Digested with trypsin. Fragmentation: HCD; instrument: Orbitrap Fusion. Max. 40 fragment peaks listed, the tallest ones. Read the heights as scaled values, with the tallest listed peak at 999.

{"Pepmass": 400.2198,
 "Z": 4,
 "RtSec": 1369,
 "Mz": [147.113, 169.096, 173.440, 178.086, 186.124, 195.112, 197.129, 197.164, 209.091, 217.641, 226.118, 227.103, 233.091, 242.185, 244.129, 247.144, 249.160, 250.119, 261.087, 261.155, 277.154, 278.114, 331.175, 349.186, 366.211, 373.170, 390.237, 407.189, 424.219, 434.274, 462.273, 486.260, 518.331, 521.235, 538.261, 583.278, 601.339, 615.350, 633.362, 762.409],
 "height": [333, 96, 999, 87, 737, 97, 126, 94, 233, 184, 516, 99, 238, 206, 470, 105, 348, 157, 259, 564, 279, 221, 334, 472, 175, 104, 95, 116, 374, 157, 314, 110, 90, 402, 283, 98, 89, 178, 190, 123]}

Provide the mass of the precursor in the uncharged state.
With 1.00728 as the proton mass, (m/z − 1.00728) × 4 = 1596.850 Da.

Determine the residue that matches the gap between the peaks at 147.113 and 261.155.
The residue matching the gap of 114.042 is asparagine (N), residue mass 114.043.

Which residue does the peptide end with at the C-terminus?
Lysine, i.e. K.

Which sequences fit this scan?
GKYILKDELNYNK (0.99)

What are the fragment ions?
* 147.11 = y1
* 169.10 = b2-NH3
* 186.12 = b2
* 242.19 = LK internal
* 244.13 = y2-NH3
* 249.16 = YI-CO internal
* 250.12 = NY-CO internal
* 261.16 = y2
* 277.15 = YI internal
* 278.11 = NY internal
* 331.18 = b3-H2O
* 349.19 = b3
* 373.17 = KDE internal
* 390.24 = YIL internal
* 407.19 = y3-NH3
* 424.22 = y3
* 434.27 = a4
* 462.27 = b4
* 518.33 = KYIL internal
* 521.24 = y4-NH3
* 538.26 = y4
* 762.41 = y12-NH3++

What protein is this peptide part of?
Transcriptional regulator, repressor-like (CD630_16860, Q186P3), residues 49 to 61.

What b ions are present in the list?
b2, b3 and b4.

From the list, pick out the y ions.
y1, y2, y3 and y4.